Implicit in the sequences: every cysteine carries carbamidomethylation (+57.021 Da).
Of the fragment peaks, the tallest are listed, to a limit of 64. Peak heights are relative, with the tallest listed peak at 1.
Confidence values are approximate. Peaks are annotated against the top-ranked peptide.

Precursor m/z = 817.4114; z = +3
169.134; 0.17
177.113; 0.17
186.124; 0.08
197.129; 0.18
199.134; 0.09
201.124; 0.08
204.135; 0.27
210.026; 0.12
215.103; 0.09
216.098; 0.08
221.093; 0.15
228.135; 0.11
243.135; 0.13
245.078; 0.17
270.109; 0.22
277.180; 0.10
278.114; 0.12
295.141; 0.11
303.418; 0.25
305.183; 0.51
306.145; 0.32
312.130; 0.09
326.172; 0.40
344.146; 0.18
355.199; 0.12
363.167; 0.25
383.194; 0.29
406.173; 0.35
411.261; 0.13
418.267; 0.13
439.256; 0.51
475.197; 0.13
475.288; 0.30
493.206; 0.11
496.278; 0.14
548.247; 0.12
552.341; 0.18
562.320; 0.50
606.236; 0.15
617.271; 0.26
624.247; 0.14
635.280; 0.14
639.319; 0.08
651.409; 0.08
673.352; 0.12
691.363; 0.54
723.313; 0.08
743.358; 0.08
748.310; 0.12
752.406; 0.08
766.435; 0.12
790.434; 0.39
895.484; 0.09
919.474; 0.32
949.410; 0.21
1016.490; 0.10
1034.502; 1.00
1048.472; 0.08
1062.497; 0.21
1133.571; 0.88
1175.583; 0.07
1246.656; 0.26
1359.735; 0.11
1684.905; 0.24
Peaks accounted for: y10 (1034.502), y11 (1133.571), y7 (691.363), internal PVEL (439.256), y3 (305.183), y6 (562.320), internal PVE (326.172), y8 (790.434), internal YGGQ (406.173), b2 (306.145), y9 (919.474), y5 (475.288), y2 (204.135), y12 (1246.656), b6-18 (617.271), b3 (363.167), y16 (1684.905), internal VDE (344.146), internal PV (197.129), internal PVELI (552.341), internal PV-28 (169.134), internal DE (245.078), internal YG (221.093), b6 (635.280), y4 (418.267), internal EL (243.135), b5 (548.247), b7-18 (748.310), internal YGG (278.114), y7-18 (673.352), y13 (1359.735), y10-18 (1016.490), internal VD (215.103), y2-18 (186.124), y4-17^2+ (201.124), internal PVELIV (651.409), internal QS (216.098)
Proposed sequence: (carb)-VYGGQSMPVELIVDEVESGLTGK
Chance of being right: 0.85
Not ruled out: none of these, 0.15
PTMs: carbamylation on the N-terminus
Explained intensity: 73%
Bonds covered: 17 of 22
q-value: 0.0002
Order not fixed by the main ion series: V1-Y2, G4-Q5, P8-E10, G22-K23

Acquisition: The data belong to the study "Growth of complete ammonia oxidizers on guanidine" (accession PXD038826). Species: Candidatus Nitrospira inopinata. Cells lysed in urea/thiourea, reduced with DTT, alkylated with iodoacetamide, trypsin digested, desalted on C18 ZipTips; nanoLC-MS on Q Exactive HF, Orbitrap MS 350-1550 m/z at 120,000 resolution. The proteins underwent trypsin digestion. Run on Q Exactive HF, fragmented with HCD.